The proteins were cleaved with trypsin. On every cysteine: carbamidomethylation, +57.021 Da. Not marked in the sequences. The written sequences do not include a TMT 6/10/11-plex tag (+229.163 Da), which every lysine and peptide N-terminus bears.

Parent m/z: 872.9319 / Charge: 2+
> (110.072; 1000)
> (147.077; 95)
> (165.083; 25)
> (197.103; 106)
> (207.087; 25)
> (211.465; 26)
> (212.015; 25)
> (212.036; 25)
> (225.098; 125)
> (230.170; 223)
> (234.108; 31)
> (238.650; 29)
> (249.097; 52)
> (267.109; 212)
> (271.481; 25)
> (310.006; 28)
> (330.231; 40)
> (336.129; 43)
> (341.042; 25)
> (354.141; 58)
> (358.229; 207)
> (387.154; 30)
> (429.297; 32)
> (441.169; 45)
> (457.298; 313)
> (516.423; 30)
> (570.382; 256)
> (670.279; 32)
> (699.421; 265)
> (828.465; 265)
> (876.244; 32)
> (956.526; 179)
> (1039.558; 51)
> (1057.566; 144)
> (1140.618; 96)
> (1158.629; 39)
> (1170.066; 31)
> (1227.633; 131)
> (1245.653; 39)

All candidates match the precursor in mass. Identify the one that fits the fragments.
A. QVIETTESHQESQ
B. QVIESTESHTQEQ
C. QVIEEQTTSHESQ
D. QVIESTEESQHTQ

Chosen: C (QVIEEQTTSHESQ). Counting the matched b and y ions gives 6 for A, 5 for B, 11 for C and 5 for D.

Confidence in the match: 0.99
What each peak is: 147.077 (y1 +Q), 234.108 (y2 +S), 358.229 (b1 +Q), 457.298 (b2 +V), 570.382 (b3 +I), 699.421 (b4 +E), 828.465 (b5 +E), 956.526 (b6 +Q), 1057.566 (b7 +T), 1158.629 (b8 +T), 1245.653 (b9 +S), 670.279 (y6-H2O), 1039.558 (b7-H2O), 1140.618 (b8-H2O), 1227.633 (b9-H2O), 330.231 (a1), 197.103 (int. SH-CO), 207.087 (int. SH-H2O), 225.098 (int. SH), 249.097 (int. HE-H2O), 267.109 (int. HE), 336.129 (int. SHE-H2O), 354.141 (int. SHE), 387.154 (int. EEQ), 110.072 (imm. H), 230.170 (cleaved tag)